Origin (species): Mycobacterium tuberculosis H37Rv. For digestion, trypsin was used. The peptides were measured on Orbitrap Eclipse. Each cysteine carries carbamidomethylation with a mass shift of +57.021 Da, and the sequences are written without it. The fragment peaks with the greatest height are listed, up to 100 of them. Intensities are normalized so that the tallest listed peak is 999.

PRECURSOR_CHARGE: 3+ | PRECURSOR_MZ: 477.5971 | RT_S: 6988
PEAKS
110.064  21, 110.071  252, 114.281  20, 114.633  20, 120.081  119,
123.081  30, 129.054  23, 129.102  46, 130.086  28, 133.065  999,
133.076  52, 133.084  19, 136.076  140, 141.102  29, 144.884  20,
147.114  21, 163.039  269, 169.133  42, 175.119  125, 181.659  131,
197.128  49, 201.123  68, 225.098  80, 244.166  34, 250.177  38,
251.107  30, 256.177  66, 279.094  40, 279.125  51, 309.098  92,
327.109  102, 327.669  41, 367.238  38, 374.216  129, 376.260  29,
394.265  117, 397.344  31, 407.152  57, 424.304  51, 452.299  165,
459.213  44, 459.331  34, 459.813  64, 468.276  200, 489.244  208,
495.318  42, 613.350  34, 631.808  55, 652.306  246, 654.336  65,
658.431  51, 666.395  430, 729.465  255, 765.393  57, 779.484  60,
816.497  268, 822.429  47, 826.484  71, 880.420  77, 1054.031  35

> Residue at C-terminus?
Arginine [R].

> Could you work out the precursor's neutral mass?
A neutral mass of 1429.769 Da follows from (m/z − 1.00728) × 3.

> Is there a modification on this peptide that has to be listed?
No modifications to list.

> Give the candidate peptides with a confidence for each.
RVPVVDIYDAQR
Confidence: 0.99

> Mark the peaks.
{"y1": 175.119, "y3": 374.216, "y4": 489.244, "y5": 652.306, "y6": 765.393, "y7": 880.420, "b2": 256.177, "b4": 452.299, "b6": 666.395, "b7": 779.484, "b2-NH3²⁺": 120.081, "a4": 424.304, "imm. Y": 136.076}

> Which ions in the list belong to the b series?
b2, b4, b6 and b7.

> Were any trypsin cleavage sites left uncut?
No cut occurred after R1, so the count is 1.